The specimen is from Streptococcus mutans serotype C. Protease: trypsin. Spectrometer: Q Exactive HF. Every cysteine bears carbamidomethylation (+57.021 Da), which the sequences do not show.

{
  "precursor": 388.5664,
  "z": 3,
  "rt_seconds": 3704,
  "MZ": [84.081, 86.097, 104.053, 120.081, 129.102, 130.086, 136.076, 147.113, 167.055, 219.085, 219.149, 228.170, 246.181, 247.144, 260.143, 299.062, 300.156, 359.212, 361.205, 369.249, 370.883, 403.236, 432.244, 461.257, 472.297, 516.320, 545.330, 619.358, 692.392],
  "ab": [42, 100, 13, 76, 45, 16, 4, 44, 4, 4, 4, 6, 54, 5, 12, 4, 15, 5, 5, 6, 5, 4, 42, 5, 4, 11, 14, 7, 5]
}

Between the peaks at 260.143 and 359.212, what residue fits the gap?
A residue mass of 99.068, that of valine (V), matches the observed gap of 99.069.

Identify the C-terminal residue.
K, that is, lysine.

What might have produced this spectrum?
1) MKVIFLADVK (firm, 99%)

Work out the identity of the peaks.
86.097 immonium L/I | 120.081 immonium F | 246.181 y2 | 129.102 y1-18 | 147.113 y1 | 432.244 y4 | 84.081 immonium K-17 | 130.086 y1-17 | 300.156 internal-LAD | 545.330 y5 | 104.053 immonium M | 260.143 b2 | 619.358 b5 | 228.170 y2-18 | 359.212 b3 | 692.392 y6 | 361.205 y3 | 472.297 b4

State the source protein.
Large ribosomal subunit protein bL9 (rplI, Q8DRS8), residues 1 to 10.

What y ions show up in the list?
y1, y2, y3, y4, y5 and y6.

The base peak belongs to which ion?
The m/z 86.097 peak is immonium L/I, meaning the immonium ion of leucine or isoleucine.

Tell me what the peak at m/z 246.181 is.
At m/z 246.181 the ion is y2, which denotes the last 2 residues (VK), charge 1+.